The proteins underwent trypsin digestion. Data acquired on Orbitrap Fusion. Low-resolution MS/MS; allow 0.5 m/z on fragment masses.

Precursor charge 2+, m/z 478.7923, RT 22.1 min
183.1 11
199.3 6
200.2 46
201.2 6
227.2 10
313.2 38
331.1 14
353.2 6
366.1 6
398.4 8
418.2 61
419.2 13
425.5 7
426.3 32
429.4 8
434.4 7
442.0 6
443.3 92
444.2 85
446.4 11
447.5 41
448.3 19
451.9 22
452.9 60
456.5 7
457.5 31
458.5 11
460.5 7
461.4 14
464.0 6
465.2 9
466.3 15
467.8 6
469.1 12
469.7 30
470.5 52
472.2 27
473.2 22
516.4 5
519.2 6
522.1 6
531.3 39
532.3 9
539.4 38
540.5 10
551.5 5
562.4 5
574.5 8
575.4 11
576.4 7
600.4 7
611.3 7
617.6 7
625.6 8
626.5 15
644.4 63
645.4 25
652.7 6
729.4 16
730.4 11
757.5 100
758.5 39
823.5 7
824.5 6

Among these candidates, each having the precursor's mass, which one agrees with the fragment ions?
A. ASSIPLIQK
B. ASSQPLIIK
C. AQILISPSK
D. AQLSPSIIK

C, i.e. AQILISPSK. The b and y ions that match come to 2 for A, 1 for B, 11 for C and 6 for D.

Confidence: 99%
Ions assigned: y7 757.5; y8++ 443.3; y6 644.4; y4 418.2; b2 200.2; y5 531.3; y7 M+1 758.5; b5 539.4; b3 313.2; b4 426.3; prec-H2O++ 469.7; y6 M+1 645.4; b6 626.5; y3 331.1; y4 M+1 419.2; b2-NH3 183.1; b5 M+1 540.5; y5 M+1 532.3